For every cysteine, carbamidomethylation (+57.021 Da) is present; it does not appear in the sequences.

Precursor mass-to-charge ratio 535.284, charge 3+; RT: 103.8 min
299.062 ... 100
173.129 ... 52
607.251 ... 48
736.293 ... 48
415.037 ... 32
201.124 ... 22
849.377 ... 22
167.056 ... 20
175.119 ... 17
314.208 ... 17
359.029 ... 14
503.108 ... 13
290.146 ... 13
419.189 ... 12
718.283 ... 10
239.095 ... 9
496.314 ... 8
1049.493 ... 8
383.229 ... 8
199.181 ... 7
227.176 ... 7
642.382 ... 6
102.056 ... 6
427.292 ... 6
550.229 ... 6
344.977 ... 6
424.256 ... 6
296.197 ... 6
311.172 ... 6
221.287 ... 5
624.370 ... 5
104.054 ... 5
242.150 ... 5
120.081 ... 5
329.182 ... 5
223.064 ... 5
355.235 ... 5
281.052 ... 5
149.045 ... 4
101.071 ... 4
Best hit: SILLQSLIEGMEDR - almost certain
PTMs: none
Elemental formula: C68H118N18O24S
Theoretical neutral mass: 1602.8287 Da
Bond coverage: 12 of 13
Observed mass: 1602.830 Da
Order taken from the database: S1-I2
Peaks accounted for:
173.129: a2
607.251: y5
736.293: y6
201.124: b2
849.377: y7
175.119: y1
314.208: b3
290.146: y2
419.189: y3
718.283: y6-18
1049.493: y9
199.181: internal-IL-28
227.176: internal-IL
642.382: b6
102.056: imm. E
427.292: b4
550.229: y4
296.197: b3-18
311.172: internal-LQS-18
624.370: b6-18
104.054: imm. M
242.150: internal-LQ
329.182: internal-LQS
355.235: internal-LLQ
101.071: imm. Q

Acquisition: The sample was taken from Homo sapiens. Sample conditions: material: kidney tissue; method: LC-MS/MS, Q Exactive HF. The digestion used trypsin. Frag. method: HCD.